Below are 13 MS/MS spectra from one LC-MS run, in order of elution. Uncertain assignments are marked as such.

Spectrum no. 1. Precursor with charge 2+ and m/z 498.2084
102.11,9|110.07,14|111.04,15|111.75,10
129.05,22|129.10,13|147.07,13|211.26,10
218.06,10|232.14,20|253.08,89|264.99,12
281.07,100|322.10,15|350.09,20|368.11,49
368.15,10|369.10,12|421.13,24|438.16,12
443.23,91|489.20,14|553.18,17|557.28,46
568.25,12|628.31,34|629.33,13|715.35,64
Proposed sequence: C(pyrocam)HSANPNGR [moderate]
Identified fragments:
110.07 → Imm-H
232.14 → y2
253.08 → a2
281.07 → b2
350.09 → b3-18
368.11 → b3
421.13 → b4-18
443.23 → y4
489.20 → precursor-18^2
553.18 → b5
557.28 → y5
628.31 → y6
715.35 → y7

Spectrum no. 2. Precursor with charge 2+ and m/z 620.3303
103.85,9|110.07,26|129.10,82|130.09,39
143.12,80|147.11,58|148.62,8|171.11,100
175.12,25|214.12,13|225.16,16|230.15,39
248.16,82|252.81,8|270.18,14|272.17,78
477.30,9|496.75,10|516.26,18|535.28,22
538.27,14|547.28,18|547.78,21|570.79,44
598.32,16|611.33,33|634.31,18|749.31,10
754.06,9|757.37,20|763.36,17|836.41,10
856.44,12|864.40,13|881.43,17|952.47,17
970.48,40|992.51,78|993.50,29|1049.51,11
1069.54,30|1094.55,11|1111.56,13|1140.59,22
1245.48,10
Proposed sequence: VAVNVEETKTK with a sodium ion in place of a proton (+21.982 Da); the site is not settled [high]
Identified fragments:
129.10 → y1-18
130.09 → y1-17
143.12 → a2
147.11 → y1
171.11 → b2
214.12 → int. VN
230.15 → y2-18
248.16 → y2
270.18 → b3
477.30 → y4
496.75 → b9^2
535.28 → y9^2
538.27 → b10-18^2
547.28 → b10^2
547.78 → b10^2 13C
570.79 → y10^2
611.33 → precursor-18^2
634.31 → b6
757.37 → y6
763.36 → b7
836.41 → a8
856.44 → y7
864.40 → b8
952.47 → y8-18
970.48 → y8
992.51 → b9
1069.54 → y9
1140.59 → y10

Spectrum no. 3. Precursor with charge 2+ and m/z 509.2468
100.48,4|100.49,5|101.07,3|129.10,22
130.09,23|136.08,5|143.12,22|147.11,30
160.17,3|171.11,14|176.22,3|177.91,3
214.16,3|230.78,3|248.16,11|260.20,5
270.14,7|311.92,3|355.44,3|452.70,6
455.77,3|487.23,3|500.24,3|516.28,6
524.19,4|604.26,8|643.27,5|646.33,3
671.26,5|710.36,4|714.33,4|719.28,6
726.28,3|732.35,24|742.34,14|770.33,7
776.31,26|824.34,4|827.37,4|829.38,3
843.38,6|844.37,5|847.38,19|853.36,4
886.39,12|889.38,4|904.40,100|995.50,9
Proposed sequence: IGDSEFVTK with a sodium ion in place of a proton (+21.982 Da); the site is not settled [high]
Identified fragments:
129.10 → y1-18
130.09 → y1-17
143.12 → a2
147.11 → y1
171.11 → b2
248.16 → y2
452.70 → y8^2
500.24 → precursor-18^2
524.19 → b5
643.27 → a6
671.26 → b6
714.33 → y6-18
732.35 → y6
742.34 → a7
770.33 → b7
829.38 → y7-18
847.38 → y7
853.36 → b8-18
886.39 → y8-18
904.40 → y8

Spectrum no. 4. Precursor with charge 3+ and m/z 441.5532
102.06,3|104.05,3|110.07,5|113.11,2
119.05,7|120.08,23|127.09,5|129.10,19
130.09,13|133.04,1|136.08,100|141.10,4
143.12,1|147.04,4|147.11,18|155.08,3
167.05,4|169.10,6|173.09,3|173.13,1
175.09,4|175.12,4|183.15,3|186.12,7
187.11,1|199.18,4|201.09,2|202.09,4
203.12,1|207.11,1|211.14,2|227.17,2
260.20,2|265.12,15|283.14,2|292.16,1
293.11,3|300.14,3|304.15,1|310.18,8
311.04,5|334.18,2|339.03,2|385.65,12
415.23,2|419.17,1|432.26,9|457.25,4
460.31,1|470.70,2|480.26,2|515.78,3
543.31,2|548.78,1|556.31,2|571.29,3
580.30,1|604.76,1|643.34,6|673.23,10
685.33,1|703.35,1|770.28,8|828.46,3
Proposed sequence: YEAMK(cam)SVFYK [high]
Identified fragments:
102.06 → Imm-E
104.05 → Imm-M
120.08 → Imm-F
129.10 → y1-18
130.09 → y1-17
136.08 → Imm-Y
147.11 → y1
169.10 → int. SV-18
173.09 → int. EA-28
187.11 → int. SV
201.09 → int. EA
265.12 → a2
292.16 → y2-18
293.11 → b2
310.18 → y2
334.18 → int. SVF
457.25 → y3
480.26 → y7^2
515.78 → y8^2
556.31 → y4
571.29 → y9-18^2
580.30 → y9^2
643.34 → y5
828.46 → y6

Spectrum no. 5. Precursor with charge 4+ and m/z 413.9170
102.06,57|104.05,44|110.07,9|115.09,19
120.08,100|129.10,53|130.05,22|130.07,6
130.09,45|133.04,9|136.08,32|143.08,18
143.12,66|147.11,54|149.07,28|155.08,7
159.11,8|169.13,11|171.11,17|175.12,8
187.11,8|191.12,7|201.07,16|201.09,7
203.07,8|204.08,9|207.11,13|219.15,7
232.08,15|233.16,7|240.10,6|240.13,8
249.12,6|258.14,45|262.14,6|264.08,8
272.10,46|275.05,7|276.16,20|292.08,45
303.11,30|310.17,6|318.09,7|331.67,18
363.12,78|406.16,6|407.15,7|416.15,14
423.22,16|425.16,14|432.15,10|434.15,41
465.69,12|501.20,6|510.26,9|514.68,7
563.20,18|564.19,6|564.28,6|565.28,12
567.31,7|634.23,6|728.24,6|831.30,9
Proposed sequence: MC(cam)AAEAAVSDDSFEK and a sodium ion in place of a proton (+21.982 Da), position not fixed by the fragments [high]
Identified fragments:
102.06 → Imm-E
104.05 → Imm-M
115.09 → int. AA-28
120.08 → Imm-F
129.10 → y1-18
130.09 → y1-17
133.04 → Imm-C(cam)
143.08 → int. AA
143.12 → int. AV-28
147.11 → y1
159.11 → int. VS-28
171.11 → int. AV
187.11 → int. VS
201.09 → int. AE
203.07 → int. DS
204.08 → int. C(cam)A-28
232.08 → int. C(cam)A
258.14 → y2-18
264.08 → a2
276.16 → y2
292.08 → b2
303.11 → int. C(cam)AA
363.12 → b3
406.16 → a4
423.22 → y3
432.15 → int. C(cam)AAE
434.15 → b4
510.26 → y4
563.20 → b5
634.23 → b6

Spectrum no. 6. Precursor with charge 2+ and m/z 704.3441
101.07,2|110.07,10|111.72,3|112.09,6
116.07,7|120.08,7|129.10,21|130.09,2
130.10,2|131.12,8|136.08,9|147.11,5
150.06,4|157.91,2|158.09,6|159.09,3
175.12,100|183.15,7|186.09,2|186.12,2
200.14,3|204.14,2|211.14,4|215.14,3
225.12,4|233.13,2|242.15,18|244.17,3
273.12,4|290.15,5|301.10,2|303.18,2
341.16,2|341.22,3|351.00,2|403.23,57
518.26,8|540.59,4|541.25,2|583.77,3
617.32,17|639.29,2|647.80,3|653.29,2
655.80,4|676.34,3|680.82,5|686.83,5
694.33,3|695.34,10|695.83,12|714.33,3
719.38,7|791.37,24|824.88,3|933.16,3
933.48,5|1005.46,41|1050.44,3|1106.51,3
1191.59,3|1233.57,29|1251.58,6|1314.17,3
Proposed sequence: IQVQGQDVDLDR and a sodium ion in place of a proton (+21.982 Da), position not fixed by the fragments [high]
Identified fragments:
101.07 → Imm-Q
112.09 → Imm-R-17
158.09 → y1-17
175.12 → y1
186.09 → int. QG
225.12 → b2-17
242.15 → b2
273.12 → y2-17
290.15 → y2
341.22 → b3
403.23 → y3
518.26 → y4
583.77 → y10^2
617.32 → y5
639.29 → y11-17^2
647.80 → y11^2
695.34 → precursor-18^2
695.83 → precursor-17^2
791.37 → b7
1005.46 → b9
1050.44 → y9-17
1233.57 → b11

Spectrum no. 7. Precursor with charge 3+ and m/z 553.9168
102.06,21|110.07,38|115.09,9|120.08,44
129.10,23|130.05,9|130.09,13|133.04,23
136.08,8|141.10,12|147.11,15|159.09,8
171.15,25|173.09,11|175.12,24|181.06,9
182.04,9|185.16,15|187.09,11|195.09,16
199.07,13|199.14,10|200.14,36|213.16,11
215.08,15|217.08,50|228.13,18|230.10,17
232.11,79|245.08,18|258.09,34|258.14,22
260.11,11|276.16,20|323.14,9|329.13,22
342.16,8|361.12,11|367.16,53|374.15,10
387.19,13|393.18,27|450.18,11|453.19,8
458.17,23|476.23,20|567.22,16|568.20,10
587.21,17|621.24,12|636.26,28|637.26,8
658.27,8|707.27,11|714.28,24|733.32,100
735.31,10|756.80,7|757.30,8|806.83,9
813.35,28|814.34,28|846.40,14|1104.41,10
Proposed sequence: DEQGHFVLPC(cam)AEEK isolated at M+1 [high]
Identified fragments:
102.06 → Imm-E
110.07 → Imm-H
120.08 → Imm-F
129.10 → y1-18
130.09 → y1-17
133.04 → Imm-C(cam)
147.11 → y1
185.16 → int. VL-28
195.09 → int. GH
213.16 → int. VL
217.08 → a2
230.10 → int. PC(cam)-28
245.08 → b2
258.09 → int. PC(cam)
258.14 → y2-18
276.16 → y2
323.14 → int. QGH
329.13 → int. PC(cam)A
342.16 → int. GHF
361.12 → int. C(cam)AE
367.16 → y6^2
387.19 → y3-18
458.17 → int. PC(cam)AE
476.23 → y4
567.22 → b5
587.21 → int. PC(cam)AEE
636.26 → y5
714.28 → b6
733.32 → y6
813.35 → b7
846.40 → y7

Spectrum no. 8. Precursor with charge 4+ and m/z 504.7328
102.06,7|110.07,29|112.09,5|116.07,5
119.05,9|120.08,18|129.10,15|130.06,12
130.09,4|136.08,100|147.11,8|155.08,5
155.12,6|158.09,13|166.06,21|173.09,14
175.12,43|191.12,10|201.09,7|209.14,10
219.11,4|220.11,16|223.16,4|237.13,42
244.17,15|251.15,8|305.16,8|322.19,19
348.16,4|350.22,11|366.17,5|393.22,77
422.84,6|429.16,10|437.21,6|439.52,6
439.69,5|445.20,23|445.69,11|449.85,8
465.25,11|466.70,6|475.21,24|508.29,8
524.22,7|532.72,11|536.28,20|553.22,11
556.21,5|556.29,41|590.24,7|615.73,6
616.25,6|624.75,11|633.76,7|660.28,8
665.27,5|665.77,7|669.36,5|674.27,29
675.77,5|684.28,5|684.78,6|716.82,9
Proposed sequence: VHLDAITSDDAGNIYAFR with a calcium ion in place of two protons (+37.947 Da); the site is not settled [high]
Identified fragments:
110.07 → Imm-H
112.09 → Imm-R-17
120.08 → Imm-F
136.08 → Imm-Y
158.09 → y1-17
175.12 → y1
191.12 → int. AF-28
209.14 → a2
219.11 → int. AF
223.16 → int. HL-28
237.13 → b2
251.15 → int. HL
305.16 → y2-17
322.19 → y2
350.22 → b3
366.17 → int. HLD
393.22 → y3
437.21 → int. HLDA
465.25 → b4
508.29 → a5
524.22 → y9-17^2
532.72 → y9^2
536.28 → b5
553.22 → b10^2
556.29 → y4
590.24 → y10^2
624.75 → y11-18^2
633.76 → y11^2
665.27 → b13-18^2
665.77 → b13-17^2
669.36 → y5
674.27 → b13^2
675.77 → y12-17^2
684.28 → y12^2
684.78 → y12^2 13C

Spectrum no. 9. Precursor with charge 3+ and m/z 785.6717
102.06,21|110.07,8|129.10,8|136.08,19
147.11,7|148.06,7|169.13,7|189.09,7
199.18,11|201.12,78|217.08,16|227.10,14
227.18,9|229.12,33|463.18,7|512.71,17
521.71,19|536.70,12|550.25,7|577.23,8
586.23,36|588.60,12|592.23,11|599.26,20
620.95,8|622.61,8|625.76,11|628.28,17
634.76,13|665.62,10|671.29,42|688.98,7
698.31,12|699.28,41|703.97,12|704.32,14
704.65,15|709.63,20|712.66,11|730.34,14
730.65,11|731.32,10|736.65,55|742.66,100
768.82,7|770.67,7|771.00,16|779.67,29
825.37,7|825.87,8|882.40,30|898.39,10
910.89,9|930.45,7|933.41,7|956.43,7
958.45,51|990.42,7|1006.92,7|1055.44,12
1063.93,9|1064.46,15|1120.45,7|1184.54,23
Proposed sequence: none found

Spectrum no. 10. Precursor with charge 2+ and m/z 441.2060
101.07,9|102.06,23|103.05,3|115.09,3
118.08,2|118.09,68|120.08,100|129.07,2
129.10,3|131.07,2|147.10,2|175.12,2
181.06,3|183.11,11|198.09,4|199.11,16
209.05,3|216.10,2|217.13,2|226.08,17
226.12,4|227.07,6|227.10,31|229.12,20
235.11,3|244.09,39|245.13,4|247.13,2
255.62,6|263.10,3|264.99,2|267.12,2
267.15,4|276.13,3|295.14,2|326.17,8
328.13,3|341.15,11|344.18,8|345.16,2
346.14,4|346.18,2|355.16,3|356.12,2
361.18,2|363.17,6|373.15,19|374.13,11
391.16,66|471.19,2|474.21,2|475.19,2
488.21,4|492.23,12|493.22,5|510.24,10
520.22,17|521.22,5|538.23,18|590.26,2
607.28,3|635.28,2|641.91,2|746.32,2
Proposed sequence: QDFFPEV [very high]
Identified fragments:
101.07 → a1
102.06 → Imm-E
118.09 → y1
120.08 → Imm-F
199.11 → int. PE-28
216.10 → a2
217.13 → int. FP-28
226.08 → b2-18
227.07 → b2-17
227.10 → int. PE
229.12 → y2-18
235.11 → int. DF-28
244.09 → b2
245.13 → int. FP
247.13 → y2
263.10 → int. DF
267.15 → int. FF-28
295.14 → int. FF
326.17 → y3-18
344.18 → y3
363.17 → a3
373.15 → b3-18
391.16 → b3
510.24 → a4
520.22 → b4-18
538.23 → b4
607.28 → a5
635.28 → b5
746.32 → b6-18

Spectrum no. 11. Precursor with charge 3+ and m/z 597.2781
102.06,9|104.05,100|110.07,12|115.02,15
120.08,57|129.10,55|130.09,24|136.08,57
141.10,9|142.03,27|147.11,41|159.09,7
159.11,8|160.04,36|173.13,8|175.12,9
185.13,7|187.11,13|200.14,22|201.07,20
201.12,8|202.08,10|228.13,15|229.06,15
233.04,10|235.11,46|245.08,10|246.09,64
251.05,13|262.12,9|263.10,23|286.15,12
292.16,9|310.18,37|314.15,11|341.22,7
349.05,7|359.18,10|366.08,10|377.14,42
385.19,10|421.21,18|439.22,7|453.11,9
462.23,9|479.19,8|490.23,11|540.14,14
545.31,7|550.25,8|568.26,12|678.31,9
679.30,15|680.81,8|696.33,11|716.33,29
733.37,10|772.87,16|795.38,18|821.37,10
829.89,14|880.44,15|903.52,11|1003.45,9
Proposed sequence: MNLADEISVVQEEYK plus a sodium ion in place of a proton (+21.982 Da), site not determined [high]
Identified fragments:
102.06 → Imm-E
104.05 → Imm-M
129.10 → y1-18
130.09 → y1-17
136.08 → Imm-Y
147.11 → y1
159.11 → int. SV-28
173.13 → int. IS-28
185.13 → int. LA
187.11 → int. SV
200.14 → int. NL-28
201.12 → int. IS
228.13 → int. NL
229.06 → b2-17
246.09 → b2
292.16 → y2-18
310.18 → y2
359.18 → b3
421.21 → y3-18
439.22 → y3
550.25 → y4-18
568.26 → y4
678.31 → y5-18
679.30 → y5-17
680.81 → y11^2
696.33 → y5
716.33 → y12^2
772.87 → y13^2
795.38 → y6
821.37 → y14-17^2
829.89 → y14^2

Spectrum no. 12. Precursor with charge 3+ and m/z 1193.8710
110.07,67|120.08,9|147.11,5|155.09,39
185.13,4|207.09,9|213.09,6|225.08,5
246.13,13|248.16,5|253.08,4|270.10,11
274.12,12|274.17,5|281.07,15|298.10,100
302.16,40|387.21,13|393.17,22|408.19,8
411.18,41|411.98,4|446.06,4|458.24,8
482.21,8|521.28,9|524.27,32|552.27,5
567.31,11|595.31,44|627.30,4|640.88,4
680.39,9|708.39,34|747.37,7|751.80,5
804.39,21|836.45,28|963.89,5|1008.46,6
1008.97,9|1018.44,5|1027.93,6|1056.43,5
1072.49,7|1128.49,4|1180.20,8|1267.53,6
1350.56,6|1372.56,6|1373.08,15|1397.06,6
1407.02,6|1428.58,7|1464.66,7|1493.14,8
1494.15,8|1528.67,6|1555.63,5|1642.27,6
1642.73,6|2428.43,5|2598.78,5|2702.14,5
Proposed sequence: HC(cam)ILAIQPDTEFTPPELDASSFHMGPELC(cam)TK with a potassium ion in place of a proton (+37.956 Da) (unlocalised) [high]
Identified fragments:
110.07 → Imm-H
120.08 → Imm-F
147.11 → y1
185.13 → int. LA
246.13 → int. C(cam)I-28
248.16 → y2
270.10 → a2
274.12 → int. C(cam)I
298.10 → b2
387.21 → int. C(cam)IL
393.17 → b3-18
408.19 → y3
411.18 → b3
458.24 → b8-18^2
521.28 → y4
524.27 → b4
552.27 → int. PPELD
567.31 → a5
595.31 → b5
680.39 → a6
708.39 → b6
747.37 → y6
804.39 → y7
836.45 → b7
1008.46 → y18^2
1008.97 → y18^2 13C
1072.49 → y9
1464.66 → y13
1493.14 → y26^2
1528.67 → y27^2

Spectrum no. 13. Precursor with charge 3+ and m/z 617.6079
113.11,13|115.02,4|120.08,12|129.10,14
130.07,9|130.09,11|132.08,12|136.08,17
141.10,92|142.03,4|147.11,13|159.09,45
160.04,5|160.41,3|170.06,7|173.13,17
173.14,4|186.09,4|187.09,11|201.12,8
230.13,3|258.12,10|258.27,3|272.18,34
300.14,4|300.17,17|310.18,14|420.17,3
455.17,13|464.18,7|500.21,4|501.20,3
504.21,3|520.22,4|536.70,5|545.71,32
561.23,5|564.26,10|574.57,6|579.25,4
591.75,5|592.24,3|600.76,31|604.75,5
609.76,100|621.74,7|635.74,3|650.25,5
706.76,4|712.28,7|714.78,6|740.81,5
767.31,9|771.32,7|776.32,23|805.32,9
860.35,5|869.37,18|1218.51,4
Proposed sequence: IWAFDPNSGLC(cam)LEYK with a calcium ion in place of two protons (+37.947 Da) (unlocalised) [high]
Identified fragments:
120.08 → Imm-F
129.10 → y1-18
130.09 → y1-17
136.08 → Imm-Y
147.11 → y1
159.09 → Imm-W
230.13 → int. WA-28
258.12 → int. WA
272.18 → a2
300.17 → b2
310.18 → y2
504.21 → y8^2
520.22 → int. WAFD
561.23 → y9^2
600.76 → y10-18^2
609.76 → y10^2
740.81 → y12^2
767.31 → y13-18^2
776.32 → y13^2
860.35 → y14-18^2
869.37 → y14^2
1218.51 → y10

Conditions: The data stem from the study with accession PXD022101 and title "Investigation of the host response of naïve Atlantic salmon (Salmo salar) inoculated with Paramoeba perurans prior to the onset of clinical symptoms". Sample origin: Salmo salar. Naive Atlantic salmon were challenged with the amoeba Paramoeba perurans, the cause of amoebic gill disease, and gill and serum were sampled from unchallenged controls and at 2, 3, 4, 7, 9, 11 and 14 days post-inoculation (four fish per timepoint). Label-free proteomics compared each timepoint with naive controls to characterise the early host immune response. This deposit holds serum runs only. The sample: material: blood serum. The enzyme used for digestion was trypsin. Instrument = Q Exactive; fragmentation = HCD.